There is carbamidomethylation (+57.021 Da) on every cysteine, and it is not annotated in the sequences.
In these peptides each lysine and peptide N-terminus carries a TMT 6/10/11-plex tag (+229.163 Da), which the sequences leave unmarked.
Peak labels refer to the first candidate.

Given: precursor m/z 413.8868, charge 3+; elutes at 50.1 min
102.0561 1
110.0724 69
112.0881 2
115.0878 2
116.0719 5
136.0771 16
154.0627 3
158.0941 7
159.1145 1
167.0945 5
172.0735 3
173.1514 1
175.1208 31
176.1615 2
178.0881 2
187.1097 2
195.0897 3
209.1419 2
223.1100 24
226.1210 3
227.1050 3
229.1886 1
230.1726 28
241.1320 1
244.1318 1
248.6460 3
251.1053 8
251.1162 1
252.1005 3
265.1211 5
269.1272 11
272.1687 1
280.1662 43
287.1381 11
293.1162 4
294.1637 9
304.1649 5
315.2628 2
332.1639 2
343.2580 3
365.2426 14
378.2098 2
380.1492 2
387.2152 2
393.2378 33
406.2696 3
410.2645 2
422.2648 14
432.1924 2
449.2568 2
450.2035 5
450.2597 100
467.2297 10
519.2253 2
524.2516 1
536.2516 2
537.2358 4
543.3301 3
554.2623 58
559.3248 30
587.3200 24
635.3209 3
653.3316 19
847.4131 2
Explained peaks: [(450.2597, "b2"), (110.0724, "H immonium"), (554.2623, "y4"), (393.2378, "b1"), (175.1208, "y1"), (559.3248, "a3"), (230.1726, "intact tag"), (223.1100, "internal-SY-CO"), (587.3200, "b3"), (653.3316, "y5"), (136.0771, "Y immonium"), (365.2426, "a1"), (422.2648, "a2"), (287.1381, "y2-NH3"), (467.2297, "y3"), (294.1637, "b3^2"), (251.1053, "internal-SY"), (158.0941, "y1-NH3"), (304.1649, "y2"), (450.2035, "y3-NH3"), (265.1211, "internal-YE-CO"), (167.0945, "internal-GH-CO"), (293.1162, "internal-YE"), (537.2358, "y4-NH3"), (635.3209, "y5-H2O"), (195.0897, "internal-GH"), (536.2516, "y4-H2O"), (378.2098, "b5-H2O^2"), (112.0881, "R-NH3 immonium"), (380.1492, "internal-SYE"), (847.4131, "y7"), (387.2152, "b5^2"), (187.1097, "internal-VS"), (102.0561, "E immonium"), (159.1145, "internal-VS-CO")]
Putative peptide: YGHVSYER, probability 99%
Modifications: only the fixed ones; Formula: C53[13C]4H83N14[15N]O16; Monoisotopic mass: 1238.6247 Da; Share of listed intensity explained: 83%; Bond coverage: 7 of 7; Protein's organism: Desulfitobacterium hafniense; Measured neutral mass: 1238.639 Da; Residues whose order the peaks leave open: none

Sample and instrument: The sample was sourced from Desulfitobacterium hafniense DCB-2. The sample: strain: DCB-2; material: cells; extract: OFF-Gel peptide fraction; fraction: 09. Protein digestion was performed with trypsin. Acquired on Orbitrap Fusion Lumos with HCD.